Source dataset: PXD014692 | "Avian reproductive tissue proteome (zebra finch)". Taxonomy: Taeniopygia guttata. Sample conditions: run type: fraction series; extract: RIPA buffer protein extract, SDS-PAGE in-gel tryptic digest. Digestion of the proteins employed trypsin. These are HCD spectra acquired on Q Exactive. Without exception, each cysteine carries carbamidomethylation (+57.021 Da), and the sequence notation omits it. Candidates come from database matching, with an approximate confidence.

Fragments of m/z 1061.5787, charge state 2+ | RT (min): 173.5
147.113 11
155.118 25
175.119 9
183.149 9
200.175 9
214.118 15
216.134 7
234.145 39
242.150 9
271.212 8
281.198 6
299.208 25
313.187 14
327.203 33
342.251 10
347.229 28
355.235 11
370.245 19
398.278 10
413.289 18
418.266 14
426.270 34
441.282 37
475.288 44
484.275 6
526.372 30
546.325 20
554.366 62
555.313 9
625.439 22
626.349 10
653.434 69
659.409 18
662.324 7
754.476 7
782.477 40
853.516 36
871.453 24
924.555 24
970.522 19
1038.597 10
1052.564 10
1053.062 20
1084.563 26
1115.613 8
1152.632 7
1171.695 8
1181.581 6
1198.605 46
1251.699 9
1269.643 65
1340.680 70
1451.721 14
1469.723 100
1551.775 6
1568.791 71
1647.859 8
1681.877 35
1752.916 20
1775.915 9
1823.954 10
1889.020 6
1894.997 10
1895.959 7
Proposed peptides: {"KVAAALVEAANNVD(-18.01)DLAGALSK": 0.50, "KVAAALVEAANNVDD(-18.01)LAGALSK": 0.40}
Positional isomers that this scan does not fully resolve.
Precursor neutral mass: 2121.143 Da
Fragment assignments for the leading candidate:
ion	m/z
y1	147.113
a2	200.175
int NV	214.118
y2-H2O	216.134
y2	234.145
int VAA	242.150
a3	271.212
b3-H2O	281.198
b3	299.208
int VAAA	313.187
int AAAL	327.203
a4	342.251
y3	347.229
int AALV	355.235
b4	370.245
a5	413.289
y4	418.266
b5	441.282
y5	475.288
a6	526.372
y6	546.325
b6	554.366
a7	625.439
b7	653.434
y7	659.409
y14-NH3^2	662.324
b8	782.477
b9	853.516
y9	871.453
b10	924.555
y10	970.522
b11	1038.597
p-H2O^2	1052.564
p-NH3^2	1053.062
y11	1084.563
b12	1152.632
y12-NH3	1181.581
y12	1198.605
b13	1251.699
y13	1269.643
y14	1340.680
y15-H2O	1451.721
y15	1469.723
y16-NH3	1551.775
y16	1568.791
b17	1647.859
y17	1681.877
y18	1752.916
b19	1775.915
y19	1823.954
b20	1889.020
y20	1894.997